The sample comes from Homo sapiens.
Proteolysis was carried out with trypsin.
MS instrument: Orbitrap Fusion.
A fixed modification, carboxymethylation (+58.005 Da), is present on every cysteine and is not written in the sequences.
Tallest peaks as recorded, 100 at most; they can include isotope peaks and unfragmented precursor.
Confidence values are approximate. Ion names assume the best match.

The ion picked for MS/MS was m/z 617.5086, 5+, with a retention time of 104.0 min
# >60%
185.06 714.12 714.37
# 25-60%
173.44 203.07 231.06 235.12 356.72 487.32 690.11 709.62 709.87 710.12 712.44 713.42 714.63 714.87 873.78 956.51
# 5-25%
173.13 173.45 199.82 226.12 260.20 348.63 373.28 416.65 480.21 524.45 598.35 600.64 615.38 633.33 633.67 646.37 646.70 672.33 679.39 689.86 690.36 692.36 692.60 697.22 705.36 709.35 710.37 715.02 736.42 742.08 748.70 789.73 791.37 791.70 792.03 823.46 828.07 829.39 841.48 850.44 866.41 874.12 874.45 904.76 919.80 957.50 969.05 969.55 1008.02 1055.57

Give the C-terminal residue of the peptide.
It is lysine (K).

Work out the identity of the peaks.
203.07 -> a2 | 231.06 -> b2 | 260.20 -> y2 | 356.72 -> y6²⁺ | 373.28 -> y3 | 487.32 -> y4 | 598.35 -> y5-NH3 | 615.38 -> y5 | 646.37 -> y16³⁺ | 646.70 -> y16³⁺ M+1 | 679.39 -> y17³⁺ | 697.22 -> b6 | 712.44 -> y6 | 742.08 -> y19³⁺ | 791.37 -> b20³⁺ | 791.70 -> b20³⁺ M+1 | 792.03 -> b20³⁺ M+2 | 823.46 -> y7-H2O | 841.48 -> y7 | 866.41 -> b22³⁺ | 873.78 -> y22³⁺ | 874.12 -> y22³⁺ M+1 | 874.45 -> y22³⁺ M+2 | 956.51 -> y8 | 969.05 -> y16²⁺ | 969.55 -> y16²⁺ M+1 | 1055.57 -> y9

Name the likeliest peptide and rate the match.
1. DDPHACYSTVFDKLKHLVDEPQNLIK 99%

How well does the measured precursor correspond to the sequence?
Since the calculated m/z is 617.5087, the error works out to -0.1 ppm.

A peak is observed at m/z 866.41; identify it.
Peak m/z 866.41 -> b22³⁺: the first 22 residues (DDPHACYSTVFDKLKHLVDEPQ), charge 3+.

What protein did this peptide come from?
Albumin (ALB, P02769, Bos taurus), residues 387 to 412.